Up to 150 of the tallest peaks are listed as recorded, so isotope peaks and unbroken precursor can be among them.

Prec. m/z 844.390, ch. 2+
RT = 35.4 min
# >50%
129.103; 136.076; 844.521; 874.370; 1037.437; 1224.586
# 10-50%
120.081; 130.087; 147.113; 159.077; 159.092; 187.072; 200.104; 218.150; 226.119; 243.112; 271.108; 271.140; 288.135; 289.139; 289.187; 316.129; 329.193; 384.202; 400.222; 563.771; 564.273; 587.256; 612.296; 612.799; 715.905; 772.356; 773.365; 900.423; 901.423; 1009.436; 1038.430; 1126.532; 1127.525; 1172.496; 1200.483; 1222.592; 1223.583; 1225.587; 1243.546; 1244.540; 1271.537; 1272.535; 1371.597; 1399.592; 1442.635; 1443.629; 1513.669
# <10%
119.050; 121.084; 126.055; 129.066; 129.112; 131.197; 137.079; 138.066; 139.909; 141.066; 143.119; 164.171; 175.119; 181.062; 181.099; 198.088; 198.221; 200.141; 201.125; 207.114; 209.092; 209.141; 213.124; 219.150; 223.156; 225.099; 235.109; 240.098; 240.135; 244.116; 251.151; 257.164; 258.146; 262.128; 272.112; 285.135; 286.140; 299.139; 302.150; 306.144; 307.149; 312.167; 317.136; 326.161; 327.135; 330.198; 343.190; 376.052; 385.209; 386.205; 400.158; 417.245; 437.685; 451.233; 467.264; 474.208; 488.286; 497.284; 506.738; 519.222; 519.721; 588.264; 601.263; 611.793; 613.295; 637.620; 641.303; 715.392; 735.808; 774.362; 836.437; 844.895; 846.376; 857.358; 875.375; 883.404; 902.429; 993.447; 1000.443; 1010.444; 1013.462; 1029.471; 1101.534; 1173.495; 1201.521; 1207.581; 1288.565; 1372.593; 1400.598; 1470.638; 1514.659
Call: WREDTGEYYAQAAK - 99%
Modified residues: none
Chemical formula: C75H106N20O25
Theoretical neutral mass: 1686.7638 Da
Observed mass: 1686.765 Da
Order not shown by the fragments: W1-R2, E3-D4, T5-E7
Assignments: y1-H2O at 129.10 | R immonium at 129.11 | y1-NH3 at 130.09 | Y immonium at 136.08 | Y immonium 13C at 137.08 | y1 at 147.11 | W immonium at 159.09 | y2-H2O at 200.14 | y2-NH3 at 201.13 | y2 at 218.15 | int AQA at 271.14 | y3 at 289.19 | b2-NH3 at 326.16 | b2 at 343.19 | y4-NH3 at 400.22 | y4 at 417.25 | b7++ at 437.69 | y5 at 488.29 | b8++ at 519.22 | b8++ 13C at 519.72 | b4 at 587.26 | b4 13C at 588.26 | b12++ at 735.81 | a7 at 846.38 | b7-NH3 at 857.36 | b7 at 874.37 | b7 13C at 875.38 | a8 at 1009.44 | a8 13C at 1010.44 | b8 at 1037.44 | y10 at 1101.53 | a9 at 1172.50 | a9 13C at 1173.50 | b9 at 1200.48 | a10 at 1243.55 | a10 13C at 1244.54 | b10 at 1271.54 | b10 13C at 1272.54 | a11 at 1371.60 | a11 13C at 1372.59 | b11 at 1399.59 | b11 13C at 1400.60 | a12 at 1442.64 | a12 13C at 1443.63 | b12 at 1470.64

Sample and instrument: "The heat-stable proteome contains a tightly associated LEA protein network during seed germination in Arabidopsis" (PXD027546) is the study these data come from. Origin (species): Arabidopsis thaliana. Recorded for this sample: strain: Col-0; genotype: wild type; extract: heat-stable protein fraction. Digestion was done with trypsin. Mass spectrometer Q Exactive HF, fragmentation HCD.